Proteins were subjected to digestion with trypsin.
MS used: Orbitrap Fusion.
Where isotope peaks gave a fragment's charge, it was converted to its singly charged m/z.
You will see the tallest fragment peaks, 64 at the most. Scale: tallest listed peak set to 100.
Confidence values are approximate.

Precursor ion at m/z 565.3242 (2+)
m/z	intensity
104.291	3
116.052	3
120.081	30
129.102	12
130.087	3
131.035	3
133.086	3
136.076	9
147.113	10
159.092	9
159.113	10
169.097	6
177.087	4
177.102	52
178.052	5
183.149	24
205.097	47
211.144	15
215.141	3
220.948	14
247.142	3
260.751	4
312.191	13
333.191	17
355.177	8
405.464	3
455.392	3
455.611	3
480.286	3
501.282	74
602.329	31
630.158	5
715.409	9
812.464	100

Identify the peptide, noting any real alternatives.
GFIPLTPAWK
Posterior probability: 99%
Close rivals: none

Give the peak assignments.
imm(F): 120.081
y1-H2O: 129.102
y1-NH3: 130.087
y1: 147.113
imm(W): 159.092
int(PA): 169.097
a2: 177.102
int(IP-CO): 183.149
b2: 205.097
int(IP): 211.144
int(PLT): 312.191
y2: 333.191
int(PAW): 355.177
y4: 501.282
y5: 602.329
y6: 715.409
y7: 812.464